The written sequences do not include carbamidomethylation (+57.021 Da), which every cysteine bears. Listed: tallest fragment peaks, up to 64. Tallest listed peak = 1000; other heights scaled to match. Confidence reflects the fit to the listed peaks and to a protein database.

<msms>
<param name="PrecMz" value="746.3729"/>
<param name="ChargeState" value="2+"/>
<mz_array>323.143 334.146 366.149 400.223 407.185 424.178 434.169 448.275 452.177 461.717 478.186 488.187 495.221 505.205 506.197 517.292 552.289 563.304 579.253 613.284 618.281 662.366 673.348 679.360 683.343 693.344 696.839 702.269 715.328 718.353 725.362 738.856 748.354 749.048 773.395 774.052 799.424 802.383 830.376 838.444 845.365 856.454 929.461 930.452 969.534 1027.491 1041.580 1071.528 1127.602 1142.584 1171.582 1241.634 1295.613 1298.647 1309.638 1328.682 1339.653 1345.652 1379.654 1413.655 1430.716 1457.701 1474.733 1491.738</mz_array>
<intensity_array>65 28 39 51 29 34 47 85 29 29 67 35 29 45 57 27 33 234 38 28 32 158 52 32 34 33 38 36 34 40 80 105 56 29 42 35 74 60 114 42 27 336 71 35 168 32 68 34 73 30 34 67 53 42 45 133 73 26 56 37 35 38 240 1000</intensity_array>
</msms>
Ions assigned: 400.223 [y7^2], 407.185 [b8-NH3^2], 434.169 [b4-H2O], 448.275 [y4], 452.177 [b4], 505.205 [b5-H2O], 506.197 [b5-NH3], 563.304 [y5], 618.281 [b6-H2O], 662.366 [y6], 799.424 [y7], 802.383 [a8], 830.376 [b8], 838.444 [y8-H2O], 856.454 [y8], 929.461 [b9], 969.534 [y9], 1127.602 [y11], 1241.634 [y12], 1328.682 [y13], 1345.652 [b13], 1491.738 [precursor]
First choice: YSNSALGHVN[Deamidated]STIK 98%
Modified residues: deamidation on N10 | Molecular formula: C64H102N18O23 | Backbone bonds with an ion: 11 of 13 | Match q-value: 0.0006 | Protein: Reticulon-4 (Rtn4, Q99P72) | Residues: 1061-1074 | Organism: Mus musculus | Order taken from the database: S11-I13

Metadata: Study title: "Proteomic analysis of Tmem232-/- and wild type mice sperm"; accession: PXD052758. The biological material was derived from Mus musculus. Conditions of this sample: material: sperm from caudal epididymis; time: 8 weeks old; multiplexed genotypes: Tmem232 knockout and wild type. Enzyme: trypsin. Acquisition was done on timsTOF Pro. Multiply charged fragments may be listed at their singly charged m/z, since the data were charge-deconvoluted.